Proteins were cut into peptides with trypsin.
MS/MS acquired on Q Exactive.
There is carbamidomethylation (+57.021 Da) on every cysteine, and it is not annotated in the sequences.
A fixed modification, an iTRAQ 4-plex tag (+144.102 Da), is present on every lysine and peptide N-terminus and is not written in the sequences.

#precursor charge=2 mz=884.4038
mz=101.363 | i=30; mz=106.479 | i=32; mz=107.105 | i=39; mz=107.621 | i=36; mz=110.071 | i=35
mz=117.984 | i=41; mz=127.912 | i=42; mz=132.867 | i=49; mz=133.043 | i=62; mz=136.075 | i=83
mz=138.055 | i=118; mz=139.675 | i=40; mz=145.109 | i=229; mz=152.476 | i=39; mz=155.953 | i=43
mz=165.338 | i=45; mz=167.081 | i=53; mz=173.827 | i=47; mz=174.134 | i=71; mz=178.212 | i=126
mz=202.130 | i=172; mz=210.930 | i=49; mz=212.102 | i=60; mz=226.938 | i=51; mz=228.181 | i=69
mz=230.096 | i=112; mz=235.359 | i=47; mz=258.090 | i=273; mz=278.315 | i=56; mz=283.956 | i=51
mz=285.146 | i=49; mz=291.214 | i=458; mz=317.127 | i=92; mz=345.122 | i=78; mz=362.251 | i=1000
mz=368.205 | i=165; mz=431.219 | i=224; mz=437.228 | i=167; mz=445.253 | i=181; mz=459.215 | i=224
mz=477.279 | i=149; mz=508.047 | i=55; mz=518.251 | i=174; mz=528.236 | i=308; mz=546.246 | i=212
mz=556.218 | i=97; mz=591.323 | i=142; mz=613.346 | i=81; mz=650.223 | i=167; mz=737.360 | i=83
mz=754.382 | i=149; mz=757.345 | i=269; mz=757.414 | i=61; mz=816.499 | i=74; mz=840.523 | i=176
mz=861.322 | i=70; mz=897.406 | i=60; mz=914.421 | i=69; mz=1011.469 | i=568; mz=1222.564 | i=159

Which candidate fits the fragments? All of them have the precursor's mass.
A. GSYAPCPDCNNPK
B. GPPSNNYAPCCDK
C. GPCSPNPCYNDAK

C, that is, GPCSPNPCYNDAK.

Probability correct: 0.99
Annotated peaks:
291.214	y1+
362.251	y2+
477.279	y3+
591.323	y4+
754.382	y5+
914.421	y6+
1011.469	y7+
1222.564	y9+
202.130	b1+
459.215	b3+
546.246	b4+
757.345	b6+
737.360	y5-NH3+
528.236	b4-H2O+
174.134	a1+
431.219	a3+
518.251	a4+
212.102	internal PN
230.096	internal PC-CO
258.090	internal PC
345.122	internal PCS
556.218	internal PCSPN
650.223	internal PCYND
133.043	immonium C(cam)
136.075	immonium Y
145.109	whole tag